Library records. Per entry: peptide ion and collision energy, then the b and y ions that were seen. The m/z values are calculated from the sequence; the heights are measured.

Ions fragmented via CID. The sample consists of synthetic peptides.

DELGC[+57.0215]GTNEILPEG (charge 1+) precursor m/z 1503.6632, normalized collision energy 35
  771.388(1) [y7]
  847.325(2) [b8]
  929.457(1) [y9]
  976.368(7) [b9]
  1089.488(26) [y10]
  1146.510(4) [y11]
  1202.536(100) [b11]
  1259.594(3) [y12]
  1299.589(1) [b12]
  1428.631(11) [b13]

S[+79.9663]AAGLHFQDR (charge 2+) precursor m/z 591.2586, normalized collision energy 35
  175.119(20) [y1]
  239.043(4) [b2]
  290.146(9) [y2]
  310.080(13) [b3]
  351.670(21) [y5++]
  367.101(11) [b4]
  382.660(39) [b7++]
  408.212(5) [y6++]
  418.204(19) [y3]
  436.722(100) [y7++]
  472.241(78) [y8++]
  480.185(6) [b5]
  504.203(6) [b9++]
  507.759(95) [y9++]
  565.273(61) [y4]
  617.244(22) [b6]
  702.332(86) [y5]
  764.313(9) [b7]
  815.416(9) [y6]
  872.437(53) [y7]
  892.371(7) [b8]
  943.474(2) [y8]
  1007.398(24) [b9]

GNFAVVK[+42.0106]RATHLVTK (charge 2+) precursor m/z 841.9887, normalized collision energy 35
  248.160(2) [y2]
  319.140(3) [b3]
  347.229(7) [y3]
  385.232(1) [y7++]
  390.177(3) [b4]
  460.313(10) [y4]
  489.246(3) [b5]
  543.806(2) [b10++]
  548.335(1) [y9++]
  588.314(2) [b6]
  597.372(11) [y5]
  597.870(10) [y10++]
  612.336(25) [b11++]
  647.404(4) [y11++]
  668.878(58) [b12++]
  682.922(3) [y12++]
  698.420(6) [y6]
  718.412(100) [b13++]
  756.456(7) [y13++]
  758.420(3) [b7]
  769.457(39) [y7]
  813.478(5) [y14++]
  914.521(6) [b8]
  925.558(7) [y8]
  985.558(9) [b9]
  1086.605(21) [b10]
  1095.663(7) [y9]
  1194.732(7) [y10]
  1223.664(16) [b11]
  1293.800(4) [y11]
  1336.748(16) [b12]
  1364.837(1) [y12]
  1435.817(8) [b13]
  1536.865(1) [b14]